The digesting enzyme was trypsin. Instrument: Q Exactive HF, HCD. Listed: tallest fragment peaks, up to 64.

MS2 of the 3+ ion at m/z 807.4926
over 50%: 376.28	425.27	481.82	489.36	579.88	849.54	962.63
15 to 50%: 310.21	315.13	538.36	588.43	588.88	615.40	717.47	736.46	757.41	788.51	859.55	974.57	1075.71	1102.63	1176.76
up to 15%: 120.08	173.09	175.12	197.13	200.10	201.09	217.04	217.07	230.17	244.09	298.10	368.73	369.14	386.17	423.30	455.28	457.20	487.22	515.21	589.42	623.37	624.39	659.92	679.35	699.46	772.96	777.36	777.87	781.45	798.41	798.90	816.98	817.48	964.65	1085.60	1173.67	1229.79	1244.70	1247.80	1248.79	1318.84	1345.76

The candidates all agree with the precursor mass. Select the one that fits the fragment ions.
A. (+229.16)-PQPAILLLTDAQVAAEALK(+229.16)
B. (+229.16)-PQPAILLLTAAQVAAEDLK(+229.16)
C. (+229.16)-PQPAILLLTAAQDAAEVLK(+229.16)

C. Looking at matched b and y ions, we get 11 for A, 16 for B and 20 for C.

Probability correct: 99%
Labelled peaks: 489.36 [y2], 376.28 [y1], 849.54 [b6], 962.63 [b7], 588.43 [y3], 717.47 [y4], 788.51 [y5], 736.46 [b5], 859.55 [y6], 1075.71 [b8], 974.57 [y7], 1102.63 [y8], 315.13 [internal AQD], 1176.76 [b9], 1173.67 [y9], 386.17 [internal AAQD], 1318.84 [b11], 623.37 [b4], 230.17 [cleaved tag], 244.09 [internal QD], 455.28 [b2], 1229.79 [b10-H2O], 1247.80 [b10], 1244.70 [y10], 1085.60 [y8-NH3], 1345.76 [y11], 200.10 [internal AQ], 173.09 [internal TA], 699.46 [y4-H2O], 201.09 [internal AE]